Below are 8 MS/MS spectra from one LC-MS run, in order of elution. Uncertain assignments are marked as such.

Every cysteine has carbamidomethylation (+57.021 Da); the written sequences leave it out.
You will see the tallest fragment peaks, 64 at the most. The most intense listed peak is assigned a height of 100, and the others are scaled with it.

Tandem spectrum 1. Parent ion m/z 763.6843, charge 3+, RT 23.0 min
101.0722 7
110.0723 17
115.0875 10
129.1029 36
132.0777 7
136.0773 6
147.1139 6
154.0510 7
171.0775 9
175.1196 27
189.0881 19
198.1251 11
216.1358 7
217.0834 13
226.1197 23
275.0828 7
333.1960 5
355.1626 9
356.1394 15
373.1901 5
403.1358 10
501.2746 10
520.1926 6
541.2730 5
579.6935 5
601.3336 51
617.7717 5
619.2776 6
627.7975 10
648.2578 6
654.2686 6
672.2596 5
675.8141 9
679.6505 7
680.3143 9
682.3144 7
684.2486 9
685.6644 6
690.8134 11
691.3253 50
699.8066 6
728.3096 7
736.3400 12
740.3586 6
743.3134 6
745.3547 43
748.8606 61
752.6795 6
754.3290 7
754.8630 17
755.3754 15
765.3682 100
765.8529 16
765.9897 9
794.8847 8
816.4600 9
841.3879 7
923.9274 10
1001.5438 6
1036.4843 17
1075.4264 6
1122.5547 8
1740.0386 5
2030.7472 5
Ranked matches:
1. SEPQEEKNDDDGQSKPLSER at M+1 (90%)
Share of listed intensity explained: 27%
Order not fixed by the main ion series: S1-E2, P3-Q4, K7-D11, G12-Q13, S14-K15, P16-E19
Assignments: 175.1196 [y1 +R] | 601.3336 [y5] | 816.4600 [y7 +SK] | 1001.5438 [y9 +GQ] | 501.2746 [y9++] | 794.8847 [y14++] | 923.9274 [y16++ +EE] | 1036.4843 [y18++ +PQ] | 691.3253 [y18+++] | 217.0834 [b2 +SE] | 189.0881 [a2] | 355.1626 [int EPQ] | 101.0722 [Q immonium]

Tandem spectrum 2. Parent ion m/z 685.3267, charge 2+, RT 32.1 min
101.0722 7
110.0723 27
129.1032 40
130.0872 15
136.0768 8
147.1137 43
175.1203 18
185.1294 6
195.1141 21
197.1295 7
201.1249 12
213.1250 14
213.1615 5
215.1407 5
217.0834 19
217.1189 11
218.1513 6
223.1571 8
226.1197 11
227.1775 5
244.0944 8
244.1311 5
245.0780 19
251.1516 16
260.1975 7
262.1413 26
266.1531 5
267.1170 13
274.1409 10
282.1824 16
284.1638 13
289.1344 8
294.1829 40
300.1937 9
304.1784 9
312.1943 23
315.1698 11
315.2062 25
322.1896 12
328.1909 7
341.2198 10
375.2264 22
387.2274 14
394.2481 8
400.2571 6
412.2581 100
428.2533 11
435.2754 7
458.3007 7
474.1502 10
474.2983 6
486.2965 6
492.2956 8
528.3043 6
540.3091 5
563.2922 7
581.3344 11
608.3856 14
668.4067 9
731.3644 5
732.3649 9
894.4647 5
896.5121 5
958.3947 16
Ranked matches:
1. DENDCKPVPPAK (99%)
Share of listed intensity explained: 44%
Order not fixed by the main ion series: D1-E2, N3-D4, C5-K6, P7-V8
Assignments: 147.1137 [y1 +K] | 218.1513 [y2 +A] | 315.2062 [y3 +P] | 412.2581 [y4 +P] | 608.3856 [y6 +PV] | 896.5121 [y8 +CK] | 563.2922 [y10++ +ND] | 245.0780 [b2 +DE] | 474.1502 [b4 +ND] | 958.3947 [b8] | 129.1032 [y1-H2O] | 130.0872 [y1-NH3] | 201.1249 [y2-NH3] | 394.2481 [y4-H2O] | 217.0834 [a2] | 266.1531 [int PPA] | 294.1829 [int PVP]

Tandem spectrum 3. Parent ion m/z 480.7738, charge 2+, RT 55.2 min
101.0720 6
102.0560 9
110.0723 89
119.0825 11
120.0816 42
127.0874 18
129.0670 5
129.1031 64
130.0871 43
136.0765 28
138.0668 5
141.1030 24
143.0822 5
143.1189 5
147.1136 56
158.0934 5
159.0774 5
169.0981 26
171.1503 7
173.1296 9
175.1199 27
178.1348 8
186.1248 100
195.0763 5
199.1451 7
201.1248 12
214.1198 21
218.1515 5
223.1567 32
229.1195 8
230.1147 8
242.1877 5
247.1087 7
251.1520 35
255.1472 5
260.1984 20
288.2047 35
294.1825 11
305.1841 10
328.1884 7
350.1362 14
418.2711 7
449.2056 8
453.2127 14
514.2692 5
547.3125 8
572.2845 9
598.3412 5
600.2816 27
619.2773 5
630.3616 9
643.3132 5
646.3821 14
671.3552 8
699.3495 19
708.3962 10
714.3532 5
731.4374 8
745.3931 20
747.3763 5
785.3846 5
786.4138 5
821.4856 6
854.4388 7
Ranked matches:
1. HLSDFVIK at M+2 (90%)
Share of listed intensity explained: 47%
Order not fixed by the main ion series: S3-D4
Assignments: 147.1136 [y1 +K] | 260.1984 [y2 +I] | 708.3962 [y6] | 821.4856 [y7 +L] | 251.1520 [b2 +HL] | 453.2127 [b4 +SD] | 600.2816 [b5 +F] | 699.3495 [b6 +V] | 129.1031 [y1-H2O] | 130.0871 [y1-NH3] | 242.1877 [y2-H2O] | 223.1567 [a2] | 572.2845 [a5] | 671.3552 [a6] | 350.1362 [int SDF] | 449.2056 [int SDFV] | 110.0723 [H immonium] | 120.0816 [F immonium]

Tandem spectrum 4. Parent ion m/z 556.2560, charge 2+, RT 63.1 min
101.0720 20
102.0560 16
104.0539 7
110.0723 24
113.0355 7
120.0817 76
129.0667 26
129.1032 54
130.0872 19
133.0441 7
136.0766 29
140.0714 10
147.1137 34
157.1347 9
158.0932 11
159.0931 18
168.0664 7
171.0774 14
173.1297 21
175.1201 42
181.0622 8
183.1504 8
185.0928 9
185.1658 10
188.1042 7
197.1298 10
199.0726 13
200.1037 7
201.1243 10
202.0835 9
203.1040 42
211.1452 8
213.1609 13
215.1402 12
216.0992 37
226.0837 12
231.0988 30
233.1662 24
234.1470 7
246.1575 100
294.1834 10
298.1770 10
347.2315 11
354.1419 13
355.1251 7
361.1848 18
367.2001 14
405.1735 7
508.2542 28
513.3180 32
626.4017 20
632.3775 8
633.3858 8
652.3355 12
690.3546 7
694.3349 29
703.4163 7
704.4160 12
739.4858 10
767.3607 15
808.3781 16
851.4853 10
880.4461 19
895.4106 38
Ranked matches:
1. TNSNWFDAR at M+1 (99%)
Share of listed intensity explained: 37%
Order not fixed by the main ion series: T1-N2
Assignments: 175.1201 [y1 +R] | 246.1575 [y2 +A] | 361.1848 [y3 +D] | 508.2542 [y4 +F] | 694.3349 [y5 +W] | 808.3781 [y6 +N] | 895.4106 [y7 +S] | 216.0992 [b2 +TN] | 158.0932 [y1-NH3] | 199.0726 [b2-NH3] | 188.1042 [a2] | 120.0817 [F immonium] | 159.0931 [W immonium]

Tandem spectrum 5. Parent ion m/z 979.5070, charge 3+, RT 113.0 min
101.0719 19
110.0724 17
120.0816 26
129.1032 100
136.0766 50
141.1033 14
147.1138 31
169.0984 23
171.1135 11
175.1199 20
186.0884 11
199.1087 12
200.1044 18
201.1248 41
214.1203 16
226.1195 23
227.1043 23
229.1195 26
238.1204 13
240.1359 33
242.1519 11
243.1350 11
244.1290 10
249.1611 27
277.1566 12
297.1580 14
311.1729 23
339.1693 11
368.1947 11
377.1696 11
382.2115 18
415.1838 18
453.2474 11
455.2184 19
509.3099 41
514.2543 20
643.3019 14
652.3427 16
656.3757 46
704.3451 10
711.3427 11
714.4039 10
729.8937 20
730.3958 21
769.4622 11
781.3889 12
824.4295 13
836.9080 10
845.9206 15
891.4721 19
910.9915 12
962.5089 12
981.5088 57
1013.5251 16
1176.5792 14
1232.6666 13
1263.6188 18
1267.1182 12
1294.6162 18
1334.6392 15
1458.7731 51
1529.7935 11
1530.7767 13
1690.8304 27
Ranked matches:
1. YIKPEDYAN(+0.98)AQLAPELDLSTVVKDDK (60%)
2. YIKPEDYANAQ(+0.98)LAPELDLSTVVKDDK (20%)
3. YIKPEDYANAQLAPELDLSTVVKDDK at M+1 (10%)
The 1 Da shift has two readings: isotope or deamidation.
Assignments, assuming the first: 147.1138 [y1 +K] | 377.1696 [y3 +DD] | 891.4721 [y8] | 1232.6666 [y11 +LDL] | 1458.7731 [y13 +PE] | 729.8937 [y13++] | 1529.7935 [y14 +A] | 277.1566 [b2 +YI] | 455.2184 [b7++] | 1294.6162 [b11] | 704.3451 [b12++ +L] | 129.1032 [y1-H2O] | 244.1290 [y2-H2O] | 249.1611 [a2] | 101.0719 [Q immonium] | 136.0766 [Y immonium] | 730.3958 [y13++ iso1]

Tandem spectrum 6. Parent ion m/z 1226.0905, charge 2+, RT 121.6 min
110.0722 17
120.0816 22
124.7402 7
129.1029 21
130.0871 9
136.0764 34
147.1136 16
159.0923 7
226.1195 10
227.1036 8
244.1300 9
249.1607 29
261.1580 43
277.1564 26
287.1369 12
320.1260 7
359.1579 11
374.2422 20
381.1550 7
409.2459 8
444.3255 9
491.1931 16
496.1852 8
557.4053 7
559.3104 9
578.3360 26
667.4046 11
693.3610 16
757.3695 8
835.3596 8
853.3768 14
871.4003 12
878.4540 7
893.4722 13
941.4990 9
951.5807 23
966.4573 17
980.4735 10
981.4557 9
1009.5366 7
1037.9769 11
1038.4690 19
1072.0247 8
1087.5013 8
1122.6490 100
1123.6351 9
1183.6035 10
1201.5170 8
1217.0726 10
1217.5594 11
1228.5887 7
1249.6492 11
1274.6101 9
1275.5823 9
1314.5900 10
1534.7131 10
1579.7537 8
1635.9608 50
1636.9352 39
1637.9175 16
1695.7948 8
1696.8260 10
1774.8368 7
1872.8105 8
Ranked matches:
1. YLVN(+0.98)GAHDSNELQDSLDGFINK at M+1 (90%)
Share of listed intensity explained: 44%
Order not fixed by the main ion series: Y1-L2, G5-D8, S9-E11, Q13-D14, S15-L16, G18-F19
Assignments: 147.1136 [y1 +K] | 261.1580 [y2 +N] | 374.2422 [y3 +I] | 578.3360 [y5 +GF] | 693.3610 [y6 +D] | 893.4722 [y8 +SL] | 1249.6492 [y11 +LQD] | 1579.7537 [y14 +SNE] | 980.4735 [y18++] | 1037.9769 [y19++ +N(+0.98)] | 1087.5013 [y20++ +V] | 277.1564 [b2 +YL] | 871.4003 [b8] | 1201.5170 [b11 +SNE] | 1314.5900 [b12 +L] | 1872.8105 [b17] | 129.1029 [y1-H2O] | 130.0871 [y1-NH3] | 244.1300 [y2-NH3] | 853.3768 [b8-H2O] | 249.1607 [a2] | 1217.0726 [parent-NH3++] | 320.1260 [int DGF] | 381.1550 [int N(+0.98)GAH] | 110.0722 [H immonium] | 120.0816 [F immonium] | 136.0764 [Y immonium]

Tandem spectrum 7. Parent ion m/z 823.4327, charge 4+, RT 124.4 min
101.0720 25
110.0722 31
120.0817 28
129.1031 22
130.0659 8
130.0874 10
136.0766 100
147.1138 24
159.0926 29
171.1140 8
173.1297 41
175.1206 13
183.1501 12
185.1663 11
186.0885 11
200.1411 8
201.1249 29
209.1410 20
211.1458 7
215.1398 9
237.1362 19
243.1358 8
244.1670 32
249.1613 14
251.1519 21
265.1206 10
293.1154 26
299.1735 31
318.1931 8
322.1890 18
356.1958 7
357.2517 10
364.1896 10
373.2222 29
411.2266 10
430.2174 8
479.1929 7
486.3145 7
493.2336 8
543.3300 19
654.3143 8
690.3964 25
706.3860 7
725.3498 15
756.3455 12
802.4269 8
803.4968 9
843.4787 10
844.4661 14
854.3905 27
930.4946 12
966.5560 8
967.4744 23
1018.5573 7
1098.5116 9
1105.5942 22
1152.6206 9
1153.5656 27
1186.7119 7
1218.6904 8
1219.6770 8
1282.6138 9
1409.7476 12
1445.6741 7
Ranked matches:
1. LHAPAKPNYPIATNDTLTGYDAYLFGIPTR (90%)
Share of listed intensity explained: 32%
Order not fixed by the main ion series: L1-H2, P4-D15, T16-Y20, D21-A22, P28-T29
Assignments: 175.1206 [y1 +R] | 373.2222 [y3 +PT] | 486.3145 [y4 +I] | 543.3300 [y5 +G] | 690.3964 [y6 +F] | 803.4968 [y7 +L] | 966.5560 [y8 +Y] | 1152.6206 [y10 +DA] | 251.1519 [b2 +LH] | 322.1890 [b3 +A] | 802.4269 [b15++] | 356.1958 [y3-NH3] | 110.0722 [H immonium] | 120.0817 [F immonium] | 136.0766 [Y immonium]

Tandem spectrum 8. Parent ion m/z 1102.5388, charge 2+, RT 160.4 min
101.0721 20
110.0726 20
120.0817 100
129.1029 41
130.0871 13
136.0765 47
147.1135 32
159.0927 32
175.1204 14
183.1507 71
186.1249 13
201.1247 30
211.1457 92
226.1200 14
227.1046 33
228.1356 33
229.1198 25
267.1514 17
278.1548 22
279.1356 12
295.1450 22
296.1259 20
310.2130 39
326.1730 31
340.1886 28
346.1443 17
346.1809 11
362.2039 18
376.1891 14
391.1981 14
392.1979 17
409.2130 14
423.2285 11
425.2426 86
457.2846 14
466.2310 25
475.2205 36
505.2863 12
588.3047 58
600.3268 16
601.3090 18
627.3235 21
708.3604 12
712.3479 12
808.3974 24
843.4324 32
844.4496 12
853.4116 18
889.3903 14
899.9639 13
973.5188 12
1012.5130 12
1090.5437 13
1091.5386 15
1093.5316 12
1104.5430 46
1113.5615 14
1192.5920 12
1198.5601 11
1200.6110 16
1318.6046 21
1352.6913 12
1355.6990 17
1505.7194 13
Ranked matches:
1. DLFEDDLNKFLSTTSAQMK at M+1 (80%)
Assignments: 147.1135 [y1 +K] | 278.1548 [y2 +M] | 853.4116 [y8] | 1113.5615 [y10 +FL] | 1355.6990 [y12 +NK] | 229.1198 [b2 +DL] | 376.1891 [b3 +F] | 129.1029 [y1-H2O] | 130.0871 [y1-NH3] | 201.1247 [a2] | 1093.5316 [parent-NH3++] | 101.0721 [Q immonium] | 120.0817 [F immonium]

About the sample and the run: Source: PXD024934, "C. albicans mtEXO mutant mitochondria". The sample analysed here came from Candida albicans. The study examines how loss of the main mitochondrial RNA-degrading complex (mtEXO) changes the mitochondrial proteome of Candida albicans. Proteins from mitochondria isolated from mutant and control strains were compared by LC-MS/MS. Conditions of this sample: material: isolated mitochondria; extract: FASP trypsin digest. Peptides were produced with trypsin as the protease. Recorded with HCD fragmentation (instrument: LTQ Orbitrap Elite).